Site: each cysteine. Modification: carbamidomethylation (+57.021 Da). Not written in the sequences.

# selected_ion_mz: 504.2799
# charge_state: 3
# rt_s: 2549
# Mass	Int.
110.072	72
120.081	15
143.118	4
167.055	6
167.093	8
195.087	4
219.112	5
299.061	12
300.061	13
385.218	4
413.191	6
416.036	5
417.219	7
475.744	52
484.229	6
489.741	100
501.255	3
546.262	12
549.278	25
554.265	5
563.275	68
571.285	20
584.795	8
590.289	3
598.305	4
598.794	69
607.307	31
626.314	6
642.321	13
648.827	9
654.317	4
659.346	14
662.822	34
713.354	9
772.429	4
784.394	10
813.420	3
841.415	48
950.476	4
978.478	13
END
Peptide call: LPASADALILENQR, 0.90
Modified residues: none
Formula: C65H111N19O22
Theoretical neutral mass: 1509.8151 Da
Bond coverage: 5 of 13
Protein: MA superfamily peptidase (CCNA_01122, A0A0H3C6I6)
Residues: 290-303
Measured neutral mass: 1509.818 Da
Residues the ladder does not order: L1-A7, N12-R14
Ions assigned: {"659.346": "y5", "642.321": "y5-NH3", "546.262": "y4", "417.219": "y3", "626.314": "b7", "772.429": "y6"}

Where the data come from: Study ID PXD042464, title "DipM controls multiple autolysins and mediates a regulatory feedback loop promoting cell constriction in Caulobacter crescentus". organism=Caulobacter vibrioides. Recorded for this sample: strain: NA1000 derivative; material: cells; extract: anti-FLAG co-immunoprecipitation after formaldehyde crosslinking. Digestion protease: trypsin. Fragmentation was carried out by HCD, with Q Exactive Plus as the instrument.